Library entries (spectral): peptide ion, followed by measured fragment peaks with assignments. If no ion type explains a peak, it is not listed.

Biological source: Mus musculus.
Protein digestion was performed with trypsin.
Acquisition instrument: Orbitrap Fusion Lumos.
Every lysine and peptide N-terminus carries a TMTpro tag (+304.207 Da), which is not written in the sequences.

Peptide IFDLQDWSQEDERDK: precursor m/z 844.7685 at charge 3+
120.0812  17 imm(F)
159.0912  26 imm(W)
244.0927  7 internal QD
263.1018  8 internal FD
305.2137  74 whole tag
390.3027  54 a1
418.2977  80 b1
451.3188  82 y1
483.7612  11 y5++
565.3652  24 b2
566.3434  12 y2
680.3918  100 b3
722.4467  23 y3
793.4755  24 b4
834.4637  10 y4-NH3
851.4887  98 y4
921.5328  23 b5
966.5141  11 y5
1036.5602  65 b6
1058.0007  8 y14++
1095.5562  13 y6
1293.6206  8 y8-NH3
1310.6505  33 y8
1496.7258  68 y9
1611.7546  25 y10
1681.7859  11 b11
1722.7854  8 y11-NH3
1739.8119  9 y11
1852.8972  23 y12
1967.9380  8 y13
Confidence in the match: confident